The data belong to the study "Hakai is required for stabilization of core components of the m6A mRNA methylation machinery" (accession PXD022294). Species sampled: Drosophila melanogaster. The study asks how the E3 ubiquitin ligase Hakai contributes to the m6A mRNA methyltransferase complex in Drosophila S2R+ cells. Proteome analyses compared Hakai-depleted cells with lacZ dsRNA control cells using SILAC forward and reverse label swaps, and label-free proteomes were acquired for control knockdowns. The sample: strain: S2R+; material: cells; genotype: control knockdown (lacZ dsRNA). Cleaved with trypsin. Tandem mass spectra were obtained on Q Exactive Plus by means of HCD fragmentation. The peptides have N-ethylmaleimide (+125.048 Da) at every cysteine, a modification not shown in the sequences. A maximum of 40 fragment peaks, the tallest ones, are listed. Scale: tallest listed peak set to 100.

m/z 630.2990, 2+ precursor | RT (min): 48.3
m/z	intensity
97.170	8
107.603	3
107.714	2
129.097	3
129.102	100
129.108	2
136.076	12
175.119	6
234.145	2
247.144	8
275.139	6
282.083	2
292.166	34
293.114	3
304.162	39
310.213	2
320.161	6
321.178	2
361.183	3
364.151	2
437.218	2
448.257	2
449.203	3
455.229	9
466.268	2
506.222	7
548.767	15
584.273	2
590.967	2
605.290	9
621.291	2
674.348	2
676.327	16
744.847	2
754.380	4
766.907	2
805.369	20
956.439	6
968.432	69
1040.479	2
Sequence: YKYEAVSDER, probability 99%
PTMs: none; Elemental formula: C55H82N14O20; Monoisotopic mass: 1258.5830 Da; Error: +0.4 ppm; Share of listed intensity explained: 63%; Backbone bonds with an ion: 8 of 9; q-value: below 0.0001; Neutral mass: 1258.583 Da; Order not fixed by the main ion series: S7-D8
Peak identities: y1 (175.119); y2 (304.162); y4 (506.222); y5 (605.290); y6 (676.327); y7 (805.369); y8 (968.432); y9^2 (548.767); b2 (292.166); b3 (455.229); b4 (584.273); b6 (754.380); b8 (956.439); b2-17 (275.139); b3-18 (437.218); parent-18^2 (621.291); int(YE) (293.114); int(YEA) (364.151); immonium Y (136.076)